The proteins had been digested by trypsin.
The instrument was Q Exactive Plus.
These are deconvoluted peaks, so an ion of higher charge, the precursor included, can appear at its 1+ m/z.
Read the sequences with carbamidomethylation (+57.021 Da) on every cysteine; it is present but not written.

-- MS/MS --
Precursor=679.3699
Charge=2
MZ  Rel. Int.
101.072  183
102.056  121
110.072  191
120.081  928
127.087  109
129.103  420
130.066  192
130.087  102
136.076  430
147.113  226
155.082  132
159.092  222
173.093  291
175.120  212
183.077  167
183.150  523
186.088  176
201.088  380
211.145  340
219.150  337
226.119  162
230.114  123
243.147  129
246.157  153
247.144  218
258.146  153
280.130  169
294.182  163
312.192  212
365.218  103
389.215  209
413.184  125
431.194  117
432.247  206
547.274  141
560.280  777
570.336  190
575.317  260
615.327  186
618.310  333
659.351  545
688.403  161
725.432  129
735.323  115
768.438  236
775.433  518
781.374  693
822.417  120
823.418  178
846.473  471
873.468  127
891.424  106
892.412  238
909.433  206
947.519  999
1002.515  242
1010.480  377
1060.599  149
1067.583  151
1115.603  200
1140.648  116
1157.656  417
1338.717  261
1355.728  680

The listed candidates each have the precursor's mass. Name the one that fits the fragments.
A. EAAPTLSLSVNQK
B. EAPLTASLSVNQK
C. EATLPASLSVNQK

EAPLTASLSVNQK, listed as B. Matching b and y ions: 7 for A, 10 for B and 8 for C.

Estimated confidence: 0.99
Peak labels: 101.072 (immonium Q); 102.056 (a1); 129.103 (y1-H2O); 130.087 (y1-NH3); 147.113 (y1); 173.093 (a2); 183.077 (b2-H2O); 201.088 (b2); 258.146 (y2-NH3); 280.130 (b3-H2O); 294.182 (int. PLT-H2O); 312.192 (int. PLT); 389.215 (y3); 575.317 (y5); 688.403 (y6); 775.433 (y7); 846.473 (y8); 947.519 (y9); 1060.599 (y10); 1157.656 (y11)